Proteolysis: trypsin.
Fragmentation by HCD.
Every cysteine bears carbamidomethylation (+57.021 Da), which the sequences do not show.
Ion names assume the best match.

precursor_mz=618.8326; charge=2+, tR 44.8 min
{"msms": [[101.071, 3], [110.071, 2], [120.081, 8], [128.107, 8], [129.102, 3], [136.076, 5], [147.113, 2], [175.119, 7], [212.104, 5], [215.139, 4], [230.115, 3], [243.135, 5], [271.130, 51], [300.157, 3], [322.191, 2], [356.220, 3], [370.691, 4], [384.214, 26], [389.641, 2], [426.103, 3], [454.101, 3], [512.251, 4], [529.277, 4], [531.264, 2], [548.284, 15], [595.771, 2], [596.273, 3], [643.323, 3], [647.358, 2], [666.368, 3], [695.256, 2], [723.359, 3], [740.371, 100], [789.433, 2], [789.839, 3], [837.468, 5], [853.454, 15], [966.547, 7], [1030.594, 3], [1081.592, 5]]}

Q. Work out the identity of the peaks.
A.
immonium Q 101.071
a1+ 128.107
y1+ 175.119
internal PN 212.104
a2+ 243.135
b2+ 271.130
a3+ 356.220
y6++ 370.691
b3+ 384.214
y4-NH3+ 512.251
y4+ 529.277
y5+ 643.323
y6+ 740.371
y7+ 853.454
y8+ 966.547

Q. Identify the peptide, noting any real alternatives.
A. (+42.01)-IDIIPNPQER
Probability: 0.99